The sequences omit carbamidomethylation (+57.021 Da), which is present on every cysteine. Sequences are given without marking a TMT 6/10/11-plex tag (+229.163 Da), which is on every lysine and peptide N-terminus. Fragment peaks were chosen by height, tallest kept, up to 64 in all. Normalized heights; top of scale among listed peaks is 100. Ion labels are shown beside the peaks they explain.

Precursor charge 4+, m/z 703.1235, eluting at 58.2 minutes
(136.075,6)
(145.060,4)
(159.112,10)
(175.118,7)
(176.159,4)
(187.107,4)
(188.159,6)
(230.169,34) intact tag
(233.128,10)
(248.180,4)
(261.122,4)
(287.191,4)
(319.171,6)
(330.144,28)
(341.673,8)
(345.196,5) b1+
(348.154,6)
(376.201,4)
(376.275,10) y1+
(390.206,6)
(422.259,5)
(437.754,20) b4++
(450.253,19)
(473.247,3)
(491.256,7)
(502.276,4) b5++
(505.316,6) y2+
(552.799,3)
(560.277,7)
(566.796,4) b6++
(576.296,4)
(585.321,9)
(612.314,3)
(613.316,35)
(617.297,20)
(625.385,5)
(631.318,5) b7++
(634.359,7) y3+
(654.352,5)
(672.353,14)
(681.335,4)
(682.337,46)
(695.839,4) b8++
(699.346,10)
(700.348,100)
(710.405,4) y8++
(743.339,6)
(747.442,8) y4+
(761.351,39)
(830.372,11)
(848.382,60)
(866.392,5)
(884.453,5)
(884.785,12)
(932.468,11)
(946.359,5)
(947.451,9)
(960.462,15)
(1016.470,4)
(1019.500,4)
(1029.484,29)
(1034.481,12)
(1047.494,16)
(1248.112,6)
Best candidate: DKGDEEEEGEEKLEEK
Posterior probability: 0.90
Mods: only the fixed ones
Bond coverage: 10 of 15
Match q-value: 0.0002
From protein: Calnexin (CANX, P27824)
Position in protein: 536-551
Organism: Homo sapiens
Residues the ladder does not order: K2-D4, G9-K12

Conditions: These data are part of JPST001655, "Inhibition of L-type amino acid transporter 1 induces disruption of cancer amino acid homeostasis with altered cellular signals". Taxon: Homo sapiens. Enzyme: trypsin. Acquisition instrument: Q Exactive.